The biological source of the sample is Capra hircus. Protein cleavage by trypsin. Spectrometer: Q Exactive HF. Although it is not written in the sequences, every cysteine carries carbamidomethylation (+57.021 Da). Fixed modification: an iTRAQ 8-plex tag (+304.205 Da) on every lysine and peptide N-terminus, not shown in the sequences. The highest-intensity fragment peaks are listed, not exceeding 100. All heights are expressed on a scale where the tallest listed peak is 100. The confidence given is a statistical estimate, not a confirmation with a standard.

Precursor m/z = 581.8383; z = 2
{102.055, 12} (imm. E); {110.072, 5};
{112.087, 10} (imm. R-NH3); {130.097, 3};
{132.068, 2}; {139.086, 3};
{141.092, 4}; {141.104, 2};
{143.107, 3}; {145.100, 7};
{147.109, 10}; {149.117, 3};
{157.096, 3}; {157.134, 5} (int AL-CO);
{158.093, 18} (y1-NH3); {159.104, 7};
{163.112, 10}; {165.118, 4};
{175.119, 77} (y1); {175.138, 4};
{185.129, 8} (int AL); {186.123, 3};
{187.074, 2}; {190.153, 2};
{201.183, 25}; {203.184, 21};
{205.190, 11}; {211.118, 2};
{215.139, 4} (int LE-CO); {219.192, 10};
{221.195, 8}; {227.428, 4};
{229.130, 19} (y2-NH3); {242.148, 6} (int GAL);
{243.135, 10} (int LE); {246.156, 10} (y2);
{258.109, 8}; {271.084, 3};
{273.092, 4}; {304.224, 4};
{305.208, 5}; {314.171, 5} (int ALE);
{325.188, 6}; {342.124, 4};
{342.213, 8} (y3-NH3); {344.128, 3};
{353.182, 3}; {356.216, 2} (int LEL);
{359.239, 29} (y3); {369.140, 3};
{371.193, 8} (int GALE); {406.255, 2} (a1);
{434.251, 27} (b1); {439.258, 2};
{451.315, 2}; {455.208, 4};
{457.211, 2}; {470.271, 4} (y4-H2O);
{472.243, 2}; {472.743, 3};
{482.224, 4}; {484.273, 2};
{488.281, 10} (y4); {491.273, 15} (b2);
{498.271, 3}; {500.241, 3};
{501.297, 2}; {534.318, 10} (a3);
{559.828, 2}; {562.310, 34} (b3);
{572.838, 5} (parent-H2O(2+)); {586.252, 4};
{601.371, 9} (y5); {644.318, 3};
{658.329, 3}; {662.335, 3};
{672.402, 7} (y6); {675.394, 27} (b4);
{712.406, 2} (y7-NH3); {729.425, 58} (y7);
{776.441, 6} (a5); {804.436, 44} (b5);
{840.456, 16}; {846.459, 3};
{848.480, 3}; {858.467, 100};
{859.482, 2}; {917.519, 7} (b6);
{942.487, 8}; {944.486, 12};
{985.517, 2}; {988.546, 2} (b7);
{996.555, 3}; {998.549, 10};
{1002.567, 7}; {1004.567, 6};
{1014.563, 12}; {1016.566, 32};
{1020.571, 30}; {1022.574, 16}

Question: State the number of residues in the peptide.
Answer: The peptide is 8 residues long.

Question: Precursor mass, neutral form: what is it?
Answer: Evaluating 2 × (m/z − 1.00728) gives 1161.662 Da.

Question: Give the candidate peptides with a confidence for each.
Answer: EGALELAR
Reliability: secure, 99%

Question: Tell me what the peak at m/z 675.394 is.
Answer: The identity of the m/z 675.394 peak is b4: the first 4 residues (EGAL), charge 1+.

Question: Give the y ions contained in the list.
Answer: y1, y2, y3, y4, y5, y6 and y7.

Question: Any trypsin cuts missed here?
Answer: No site was missed.

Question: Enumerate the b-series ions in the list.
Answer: b1, b2, b3, b4, b5, b6 and b7.